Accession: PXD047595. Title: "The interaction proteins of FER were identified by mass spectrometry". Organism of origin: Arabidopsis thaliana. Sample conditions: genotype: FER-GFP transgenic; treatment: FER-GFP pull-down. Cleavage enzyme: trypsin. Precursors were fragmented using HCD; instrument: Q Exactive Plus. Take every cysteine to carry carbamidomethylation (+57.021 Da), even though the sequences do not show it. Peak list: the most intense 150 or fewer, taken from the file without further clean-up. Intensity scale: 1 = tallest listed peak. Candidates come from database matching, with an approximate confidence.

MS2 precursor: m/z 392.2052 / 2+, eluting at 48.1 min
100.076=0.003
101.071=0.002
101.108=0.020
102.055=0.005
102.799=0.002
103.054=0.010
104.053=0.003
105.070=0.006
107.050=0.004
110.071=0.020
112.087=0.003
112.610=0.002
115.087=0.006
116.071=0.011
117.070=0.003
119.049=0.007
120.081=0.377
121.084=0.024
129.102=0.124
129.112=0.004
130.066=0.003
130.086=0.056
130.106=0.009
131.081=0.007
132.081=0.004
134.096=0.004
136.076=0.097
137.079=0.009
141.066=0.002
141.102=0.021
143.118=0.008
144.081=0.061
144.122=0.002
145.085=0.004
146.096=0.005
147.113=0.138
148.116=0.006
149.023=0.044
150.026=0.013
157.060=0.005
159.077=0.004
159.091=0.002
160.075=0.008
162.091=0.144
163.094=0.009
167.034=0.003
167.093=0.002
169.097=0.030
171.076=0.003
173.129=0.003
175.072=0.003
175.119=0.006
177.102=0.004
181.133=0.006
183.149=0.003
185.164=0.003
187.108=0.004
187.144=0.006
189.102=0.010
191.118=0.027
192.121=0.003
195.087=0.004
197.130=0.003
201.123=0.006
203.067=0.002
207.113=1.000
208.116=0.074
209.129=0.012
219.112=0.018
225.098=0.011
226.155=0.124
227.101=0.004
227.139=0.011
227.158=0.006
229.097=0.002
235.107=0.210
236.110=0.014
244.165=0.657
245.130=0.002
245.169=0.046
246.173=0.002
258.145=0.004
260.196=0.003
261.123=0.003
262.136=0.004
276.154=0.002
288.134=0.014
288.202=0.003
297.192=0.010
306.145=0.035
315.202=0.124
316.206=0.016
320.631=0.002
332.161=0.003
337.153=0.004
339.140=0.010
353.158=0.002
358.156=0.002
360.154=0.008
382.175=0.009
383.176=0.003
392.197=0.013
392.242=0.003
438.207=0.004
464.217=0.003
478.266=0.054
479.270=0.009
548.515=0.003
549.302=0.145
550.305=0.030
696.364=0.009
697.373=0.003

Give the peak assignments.
m/z 147.113: y1 +K
m/z 244.165: y2 +P
m/z 315.202: y3 +A
m/z 478.266: y4 +Y
m/z 549.302: y5 +A
m/z 696.364: y6 +F
m/z 235.107: b2 +SF
m/z 306.145: b3 +A
m/z 129.102: y1-H2O
m/z 130.086: y1-NH3
m/z 226.155: y2-H2O
m/z 227.139: y2-NH3
m/z 297.192: y3-H2O
m/z 288.134: b3-H2O
m/z 207.113: a2
m/z 141.102: internal AP-CO
m/z 169.097: internal AP
m/z 191.118: internal FA-CO
m/z 219.112: internal FA
m/z 332.161: internal YAP
m/z 382.175: internal FAY
m/z 101.108: immonium K
m/z 120.081: immonium F
m/z 136.076: immonium Y
m/z 121.084: immonium F isotope
m/z 137.079: immonium Y isotope
m/z 148.116: y1 isotope
m/z 192.121: internal FA-CO isotope
m/z 208.116: a2 isotope
m/z 227.158: y2-H2O isotope
m/z 236.110: b2 isotope
m/z 245.169: y2 isotope
m/z 246.173: y2 2nd isotope
m/z 316.206: y3 isotope
m/z 383.176: internal FAY isotope
m/z 479.270: y4 isotope
m/z 550.305: y5 isotope
m/z 697.373: y6 isotope

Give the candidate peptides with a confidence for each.
SFAYAPK (0.99)

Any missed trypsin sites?
The peptide contains none.